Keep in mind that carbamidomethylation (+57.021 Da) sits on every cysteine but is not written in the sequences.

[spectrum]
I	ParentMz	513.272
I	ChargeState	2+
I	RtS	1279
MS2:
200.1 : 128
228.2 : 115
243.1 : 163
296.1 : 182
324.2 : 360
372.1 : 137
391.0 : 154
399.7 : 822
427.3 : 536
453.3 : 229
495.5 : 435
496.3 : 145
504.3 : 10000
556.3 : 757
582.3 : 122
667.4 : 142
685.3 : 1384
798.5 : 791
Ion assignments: y4 at 427.3; y5 at 556.3; y6 at 685.3; y7 at 798.5; y7(2+) at 399.7; b2 at 228.2; b3-NH3 at 324.2; b4-NH3 at 453.3; a2 at 200.1; parent-H2O(2+) at 504.3
Putative peptide: QVIEESGQK[Label:13C(6)15N(2)] (0.99)
Modifications: a heavy SILAC label on K9; Matched intensity: 91%; Cleavages seen: 4 of 8; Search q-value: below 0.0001; Neutral mass: 1024.529 Da; Order not shown by the fragments: Q1-V2, S6-K9

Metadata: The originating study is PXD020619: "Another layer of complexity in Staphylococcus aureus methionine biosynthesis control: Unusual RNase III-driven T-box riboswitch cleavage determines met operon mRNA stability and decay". The origin of the sample is Staphylococcus aureus subsp. aureus str. Newman. Digestion was done with trypsin. Fragmentation | CID. Expect fragment mass errors of up to 0.5 m/z.